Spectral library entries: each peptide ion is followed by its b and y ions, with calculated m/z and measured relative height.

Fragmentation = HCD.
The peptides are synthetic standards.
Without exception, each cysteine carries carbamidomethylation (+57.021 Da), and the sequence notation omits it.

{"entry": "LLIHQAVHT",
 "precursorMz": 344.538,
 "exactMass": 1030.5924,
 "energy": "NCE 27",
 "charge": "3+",
 "masses": [120.066,227.175,257.124,346.677,356.193,403.219,427.230,459.761,555.289,676.414,692.347],
 "heights": [8,10,26,100,4,36,12,24,20,2,30],
 "label": ["y1","b2","y2","y6(2+)","y3","y7(2+)","y4","y8(2+)","y5","b6","y6"]}

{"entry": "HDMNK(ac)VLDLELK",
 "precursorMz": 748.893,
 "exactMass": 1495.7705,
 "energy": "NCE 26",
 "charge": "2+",
 "masses": [147.113,253.093,260.197,384.134,384.179,389.239,440.721,498.177,498.234,502.324,554.776,557.329,617.350,619.298,668.282,680.363,730.435,767.350,829.503,880.435,995.461,999.608,1108.546,1113.651,1237.588,1244.692,1350.672,1359.719],
 "heights": [46,100,98,15,12,19,6,11,18,76,19,2,36,12,42,5,38,58,35,43,99,18,34,30,98,86,33,73],
 "label": ["y1","b2","y2","b3","b6(2+)","y3","b7(2+)","b4","b8(2+)","y4","b9(2+)","y9(2+)","y5","b10(2+)","b5","y11(2+)","y6","b6","y7","b7","b8","y8","b9","y9","b10","y10","b11","y11"]}

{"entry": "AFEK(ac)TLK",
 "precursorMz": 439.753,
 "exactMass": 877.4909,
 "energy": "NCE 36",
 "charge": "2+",
 "masses": [147.113,219.113,260.197,361.245,404.234,531.350,660.393,807.461],
 "heights": [50,23,37,64,6,66,100,17],
 "label": ["y1","b2","y2","y3","y6(2+)","y4","y5","y6"]}

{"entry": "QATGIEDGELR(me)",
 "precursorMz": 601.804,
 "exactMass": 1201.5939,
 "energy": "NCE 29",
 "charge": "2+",
 "masses": [189.135,200.103,301.151,302.219,358.172,423.222,471.256,488.283,502.256,603.310,715.326,732.352,845.436,902.458,1003.505,1074.543],
 "heights": [7,20,6,16,4,3,2,23,7,35,2,100,17,34,58,8],
 "label": ["y1","b2","b3","y2","b4","y7(2+)","b5","y4","y9(2+)","y5","b7","y6","y7","y8","y9","y10"]}

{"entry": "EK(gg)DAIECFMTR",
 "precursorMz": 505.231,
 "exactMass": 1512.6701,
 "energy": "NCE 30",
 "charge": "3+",
 "masses": [175.119,276.167,277.641,357.657,372.188,400.693,407.207,422.178,554.276,558.252,671.336,714.306,800.378,843.349,960.409],
 "heights": [24,30,5,14,11,4,78,6,100,12,30,95,16,45,6],
 "label": ["y1","y2","y4(2+)","y5(2+)","b2","b6(2+)","y3","y6(2+)","y4","b4","b5","y5","b6","y6","b7"]}

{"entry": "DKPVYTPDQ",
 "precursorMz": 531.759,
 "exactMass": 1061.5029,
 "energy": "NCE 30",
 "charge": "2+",
 "masses": [147.076,244.129,262.103,359.156,460.204,603.314,704.361,801.414,819.388,916.441],
 "heights": [57,20,23,100,47,17,22,11,22,26],
 "label": ["y1","b2","y2","y3","y4","b5","b6","b7","y7","b8"]}

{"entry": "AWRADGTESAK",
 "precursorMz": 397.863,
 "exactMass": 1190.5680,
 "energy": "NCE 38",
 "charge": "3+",
 "masses": [147.113,207.616,218.150,258.124,268.140,305.182,414.225,434.225,467.733,485.262,535.272,560.773,592.294,600.289,657.310,758.358,778.358,887.401,974.433],
 "heights": [100,2,38,8,2,41,18,13,11,4,5,14,10,14,14,3,3,3,4],
 "label": ["y1","b3(2+)","y2","b2","y5(2+)","y3","b3","y4","y9(2+)","b4","y5","y10(2+)","y6","b5","b6","b7","y8","b8","b9"]}